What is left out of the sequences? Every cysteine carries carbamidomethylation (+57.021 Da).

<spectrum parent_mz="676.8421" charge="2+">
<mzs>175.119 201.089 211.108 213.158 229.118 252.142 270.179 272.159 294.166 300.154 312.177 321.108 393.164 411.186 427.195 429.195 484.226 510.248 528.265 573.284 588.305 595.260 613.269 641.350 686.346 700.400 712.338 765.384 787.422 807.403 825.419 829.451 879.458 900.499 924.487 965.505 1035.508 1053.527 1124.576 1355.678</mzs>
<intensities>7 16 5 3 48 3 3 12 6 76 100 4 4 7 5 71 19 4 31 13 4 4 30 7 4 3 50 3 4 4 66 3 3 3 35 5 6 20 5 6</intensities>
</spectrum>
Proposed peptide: (fo)-SLAEVLVEGDHR
Estimated confidence: 0.85
PTMs: formylation on the N-terminus | Molecular formula: C57H93N17O21 | Calculated monoisotopic mass: 1351.6732 Da | Explained intensity: 90% | Bond coverage: 9 of 11 | Protein match: Uncharacterized oxidoreductase YjmC-like (LOC115587339, A0A671UD72) | Position in protein: 31-42 | Observed mass: 1351.670 Da
Explained peaks: 175.12 is y1, 312.18 is y2, 484.23 is y4, 613.27 is y5, 712.34 is y6, 825.42 is y7, 924.49 is y8, 1053.53 is y9, 1124.58 is y10, 229.12 is b2, 300.15 is b3, 429.20 is b4, 528.27 is b5, 641.35 is b6, 294.17 is y2-H2O, 595.26 is y5-H2O, 807.40 is y7-H2O, 1035.51 is y9-H2O, 211.11 is b2-H2O, 411.19 is b4-H2O, 510.25 is b5-H2O, 272.16 is a3, 201.09 is int. AE, 213.16 is int. VL

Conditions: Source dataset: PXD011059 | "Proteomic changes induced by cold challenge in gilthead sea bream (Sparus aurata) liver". The sample was taken from Sparus aurata. The study examines how liver protein abundance in juvenile gilthead sea bream changes when water temperature drops, mimicking winter conditions. Fish in recirculating aquaculture tanks were cooled from 18 °C to 11 °C over 4 weeks, then held at 11 °C for 4 more weeks. Livers were sampled at the start (t0), end of cooling (t1) and end of cold maintenance (t2), pooled in three pools of three fish per time point, and analysed by label-free shotgun proteomics with two technical replicates. Recorded for this sample: material: liver (pool of three fish); time: t1 (end of 4-week cooling to 11 °C); medium: experimental feed formulation; setting: recirculating aquaculture system tanks; extract: urea/thiourea/CHAPS protein extract, filter-aided tryptic digest. Digestion enzyme: trypsin. Instrument = Q-Tof Ultima.